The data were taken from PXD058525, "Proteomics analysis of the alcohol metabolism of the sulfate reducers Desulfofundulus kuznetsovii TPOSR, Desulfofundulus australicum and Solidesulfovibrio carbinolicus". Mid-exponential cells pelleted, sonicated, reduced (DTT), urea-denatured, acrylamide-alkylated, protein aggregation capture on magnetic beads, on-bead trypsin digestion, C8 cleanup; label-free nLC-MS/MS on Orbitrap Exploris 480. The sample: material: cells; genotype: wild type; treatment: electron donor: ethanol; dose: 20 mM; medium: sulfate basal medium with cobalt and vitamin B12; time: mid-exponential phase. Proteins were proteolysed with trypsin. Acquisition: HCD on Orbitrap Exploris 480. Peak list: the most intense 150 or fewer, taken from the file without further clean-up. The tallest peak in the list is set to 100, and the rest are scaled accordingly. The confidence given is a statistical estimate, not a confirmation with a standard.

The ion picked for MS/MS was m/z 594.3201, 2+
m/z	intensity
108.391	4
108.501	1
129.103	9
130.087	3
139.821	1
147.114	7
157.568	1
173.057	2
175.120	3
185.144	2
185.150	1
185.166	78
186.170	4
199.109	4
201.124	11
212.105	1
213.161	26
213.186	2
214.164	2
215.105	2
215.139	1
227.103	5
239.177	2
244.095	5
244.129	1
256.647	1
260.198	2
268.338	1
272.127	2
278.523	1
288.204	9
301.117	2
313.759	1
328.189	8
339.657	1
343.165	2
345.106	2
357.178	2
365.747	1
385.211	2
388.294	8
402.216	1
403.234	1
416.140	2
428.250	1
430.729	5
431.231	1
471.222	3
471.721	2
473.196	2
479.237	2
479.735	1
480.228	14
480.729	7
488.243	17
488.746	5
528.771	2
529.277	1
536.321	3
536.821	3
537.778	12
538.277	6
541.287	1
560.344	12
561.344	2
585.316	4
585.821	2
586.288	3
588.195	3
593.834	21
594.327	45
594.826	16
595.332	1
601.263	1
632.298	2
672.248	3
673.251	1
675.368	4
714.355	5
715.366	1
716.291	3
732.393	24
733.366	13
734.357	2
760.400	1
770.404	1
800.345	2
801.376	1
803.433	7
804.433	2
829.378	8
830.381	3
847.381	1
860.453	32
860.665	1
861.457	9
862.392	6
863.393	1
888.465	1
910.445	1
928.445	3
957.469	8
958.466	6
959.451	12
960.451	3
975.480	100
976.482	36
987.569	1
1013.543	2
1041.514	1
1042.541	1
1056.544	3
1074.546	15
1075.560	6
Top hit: IVDGAGDGDKIK (high, 99%)
PTMs: none
Chemical formula: C50H86N14O19
Calculated monoisotopic mass: 1186.6194 Da
Error: +5.3 ppm
Explained intensity: 65%
Protein match: Chaperonin GroEL (groL, A0A4V0YRB5)
Termini: one end was not made by the enzyme
Order taken from the database: G8-D9
Peak assignments:
- y10, 975.480
- a2, 185.166
- y10 M+1, 976.482
- y9, 860.453
- b2, 213.161
- y7, 732.393
- y10^2, 488.243
- y11, 1074.546
- y11^2, 537.778
- y5, 560.344
- y9 M+1, 861.457
- y1-H2O, 129.103
- y10-H2O, 957.469
- b3, 328.189
- y3, 388.294
- y8, 803.433
- y1, 147.114
- y11^2 M+1, 538.277
- y10-H2O M+1, 958.466
- y9^2, 430.729
- y10^2 M+1, 488.746
- int. DGA, 244.095
- y6, 675.368
- a2 M+1, 186.170
- parent-H2O^2, 585.316
- y1-NH3, 130.087
- b10, 928.445
- y11-H2O, 1056.544
- parent-H2O^2 M+1, 585.821
- y11-H2O^2, 528.771
- int. VDGA, 343.165
- int. DG, 173.057
- b4, 385.211
- y2, 260.198
- int. VDG, 272.127
- y5 M+1, 561.344
- int. VD, 215.105
- int. GDGD, 345.106
- b2 M+1, 214.164
- y10-H2O^2, 479.237
- y8 M+1, 804.433
- b9, 800.345
- int. DGAG, 301.117
- int. DK, 244.129
- y11-H2O^2 M+1, 529.277
- y8^2, 402.216
- y9^2 M+1, 431.231
- y10-H2O^2 M+1, 479.735